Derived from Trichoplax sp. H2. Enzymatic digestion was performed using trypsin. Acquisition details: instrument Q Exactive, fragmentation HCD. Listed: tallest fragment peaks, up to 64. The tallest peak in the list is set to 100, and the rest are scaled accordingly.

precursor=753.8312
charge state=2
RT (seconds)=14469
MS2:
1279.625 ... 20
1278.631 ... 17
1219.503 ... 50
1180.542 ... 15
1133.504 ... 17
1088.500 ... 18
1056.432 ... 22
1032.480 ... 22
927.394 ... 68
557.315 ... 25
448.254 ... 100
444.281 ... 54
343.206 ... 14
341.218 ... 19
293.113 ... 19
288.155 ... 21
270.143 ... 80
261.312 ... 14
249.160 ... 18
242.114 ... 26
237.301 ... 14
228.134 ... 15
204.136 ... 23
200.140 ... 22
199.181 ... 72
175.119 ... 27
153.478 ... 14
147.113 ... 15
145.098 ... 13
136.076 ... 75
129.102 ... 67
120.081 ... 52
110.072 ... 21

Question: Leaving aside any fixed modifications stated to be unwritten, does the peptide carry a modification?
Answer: Modified: yes (carbamidomethylation on C6).

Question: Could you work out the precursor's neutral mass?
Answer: From (m/z − 1.00728) × 2 we get 1505.648 Da.

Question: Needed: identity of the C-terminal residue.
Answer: Lysine, i.e. K.

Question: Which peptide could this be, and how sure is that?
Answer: {"SSIYEC[Carbamidomethyl]GFDPFGK": 0.99}

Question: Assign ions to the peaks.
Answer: 448.254: y4, 270.143: b3-H2O, 136.076: immonium Y, 927.394: y8, 129.102: y1-H2O, 120.081: immonium F, 1219.503: y10, 204.136: y2, 1056.432: y9, 288.155: b3, 293.113: internal YE, 147.113: y1

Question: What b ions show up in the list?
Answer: b3.